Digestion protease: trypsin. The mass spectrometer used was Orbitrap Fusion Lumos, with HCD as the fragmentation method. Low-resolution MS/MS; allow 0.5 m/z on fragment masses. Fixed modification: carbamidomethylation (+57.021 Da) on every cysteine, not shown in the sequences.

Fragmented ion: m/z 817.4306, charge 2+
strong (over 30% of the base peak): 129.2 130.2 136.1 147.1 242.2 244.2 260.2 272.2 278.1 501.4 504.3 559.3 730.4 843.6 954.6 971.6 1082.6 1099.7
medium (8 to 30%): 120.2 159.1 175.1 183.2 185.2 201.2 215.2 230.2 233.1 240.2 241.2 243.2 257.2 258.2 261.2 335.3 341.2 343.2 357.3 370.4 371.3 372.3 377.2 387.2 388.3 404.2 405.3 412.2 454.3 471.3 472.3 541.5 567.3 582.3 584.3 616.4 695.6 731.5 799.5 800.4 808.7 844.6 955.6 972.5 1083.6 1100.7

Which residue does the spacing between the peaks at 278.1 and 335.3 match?
The distance between the peaks is 57.2, which fits the residue mass of glycine (G), 57.0.

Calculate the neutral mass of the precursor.
1632.847 Da = 2 × (m/z − 1.00728).

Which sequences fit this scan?
#1 YNGSLQQLNDLQIK: high, 99%

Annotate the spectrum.
147.1 = y1 +K; 260.2 = y2 +I; 501.4 = y4 +LQ; 616.4 = y5 +D; 730.4 = y6 +N; 843.6 = y7 +L; 971.6 = y8 +Q; 1099.7 = y9 +Q; 278.1 = b2 +YN; 335.3 = b3 +G; 129.2 = y1-18; 242.2 = y2-18; 370.4 = y3-18; 1082.6 = y9-17; 404.2 = b4-18; 808.7 = precursor-18^2; 731.5 = y6 isotope; 844.6 = y7 isotope; 972.5 = y8 isotope; 1083.6 = y9-17 isotope; 1100.7 = y9 isotope

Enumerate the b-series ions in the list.
b2 and b3.

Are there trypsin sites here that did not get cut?
Missed sites: 0.

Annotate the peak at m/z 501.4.
Assignment for m/z 501.4: y4, i.e. the last 4 residues (LQIK), charge 1+.

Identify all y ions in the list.
y1, y2, y4, y5, y6, y7, y8 and y9.